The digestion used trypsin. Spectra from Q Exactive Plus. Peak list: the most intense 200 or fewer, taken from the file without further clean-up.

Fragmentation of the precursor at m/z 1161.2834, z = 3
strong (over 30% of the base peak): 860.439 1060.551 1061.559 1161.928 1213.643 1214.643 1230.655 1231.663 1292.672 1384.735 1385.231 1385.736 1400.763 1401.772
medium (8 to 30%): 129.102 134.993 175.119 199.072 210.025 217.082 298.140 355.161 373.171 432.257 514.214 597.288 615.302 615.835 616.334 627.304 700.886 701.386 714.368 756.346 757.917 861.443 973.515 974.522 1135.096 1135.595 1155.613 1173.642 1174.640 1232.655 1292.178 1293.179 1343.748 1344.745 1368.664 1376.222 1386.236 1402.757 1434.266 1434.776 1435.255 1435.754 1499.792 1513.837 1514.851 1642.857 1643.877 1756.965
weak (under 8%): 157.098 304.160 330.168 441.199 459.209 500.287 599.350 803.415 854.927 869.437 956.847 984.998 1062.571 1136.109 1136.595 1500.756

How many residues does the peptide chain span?
It has 34 residues.

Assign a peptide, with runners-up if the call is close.
GVSELEVGKSNLPAESELELGLGLSLGGGAWKER
ID confidence: 90%

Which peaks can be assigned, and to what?
129.10  a2
157.10  b2
175.12  y1
199.07  internal SE-18
217.08  internal SE
298.14  internal PAE
304.16  y2
330.17  internal SEL
355.16  b4-18
373.17  b4
432.26  y3
459.21  internal SELE
514.21  internal PAESE
597.29  b6-18
615.30  b6
615.84  y12^2+
616.33  y12^2+ 13C
627.30  internal PAESEL
700.89  y14^2+
701.39  y14^2+ 13C
714.37  b7
803.42  y7
854.93  b17-18^2+
860.44  y8
861.44  y8 13C
973.52  y9
974.52  y9 13C
985.00  b19^2+
1060.55  y10
1061.56  y10 13C
1062.57  y10 13C2
1135.10  y22^2+
1135.60  y22^2+ 13C
1155.61  p-17^3+
1173.64  y11
1213.64  b12
1214.64  b12 13C
1230.66  y12
1231.66  y12 13C
1292.18  y25^2+
1292.67  b13-18
1343.75  y13
1344.75  y13 13C
1376.22  y27-17^2+
1384.74  y27^2+
1385.23  y27^2+ 13C
1385.74  y27^2+ 13C2
1386.24  y27^2+ 13C3
1400.76  y14
1401.77  y14 13C
1434.27  y28^2+
1434.78  y28^2+ 13C
1513.84  y15
1514.85  y15 13C

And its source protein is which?
Auxin-responsive protein IAA12 (IAA12, Q38830), residues 3 to 36; the same sequence is also encoded elsewhere (other genes: 1).

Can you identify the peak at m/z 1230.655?
You are looking at y12 at m/z 1230.655, which corresponds to the last 12 residues (GLSLGGGAWKER), charge 1+.